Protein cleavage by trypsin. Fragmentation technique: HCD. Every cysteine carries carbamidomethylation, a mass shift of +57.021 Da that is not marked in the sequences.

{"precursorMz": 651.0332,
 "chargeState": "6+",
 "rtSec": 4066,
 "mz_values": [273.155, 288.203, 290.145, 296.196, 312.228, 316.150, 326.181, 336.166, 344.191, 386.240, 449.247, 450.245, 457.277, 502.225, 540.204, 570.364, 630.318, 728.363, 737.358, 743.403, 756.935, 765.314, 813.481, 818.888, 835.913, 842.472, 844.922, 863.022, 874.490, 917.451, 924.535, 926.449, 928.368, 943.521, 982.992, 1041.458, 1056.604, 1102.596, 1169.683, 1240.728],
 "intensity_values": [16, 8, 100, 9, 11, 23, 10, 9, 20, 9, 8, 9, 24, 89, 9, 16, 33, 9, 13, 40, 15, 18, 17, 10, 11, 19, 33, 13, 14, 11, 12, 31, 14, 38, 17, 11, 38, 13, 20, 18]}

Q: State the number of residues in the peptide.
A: The peptide has 35 residues.

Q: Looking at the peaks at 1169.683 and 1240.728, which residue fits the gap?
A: Difference 71.045, in line with alanine (A) (residue mass 71.037).

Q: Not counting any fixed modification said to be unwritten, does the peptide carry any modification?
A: The answer is no.

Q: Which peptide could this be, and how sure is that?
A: SKPHTIFLPQHTDADYILVVLSGKAILTVLKPDDR
Confidence in the match: 0.99
Competing matches: nothing close

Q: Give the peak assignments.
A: {"273.155": "int(SGK)", "290.145": "y2", "312.228": "int(LVV)", "336.166": "int(PHT)", "344.191": "int(SGKA)", "386.240": "int(LSGK)", "449.247": "int(PHTI)", "450.245": "b4", "502.225": "y4", "630.318": "y5", "743.403": "y6", "756.935": "y14^2", "813.481": "y15^2", "835.913": "b15-H2O^2", "842.472": "y7", "844.922": "b15^2", "863.022": "y16^2", "917.451": "b16-H2O^2", "924.535": "b8", "926.449": "b16^2", "943.521": "y8", "982.992": "b17^2", "1056.604": "y9", "1169.683": "y10", "1240.728": "y11"}

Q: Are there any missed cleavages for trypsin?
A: Yes; the enzyme missed 1, after K24.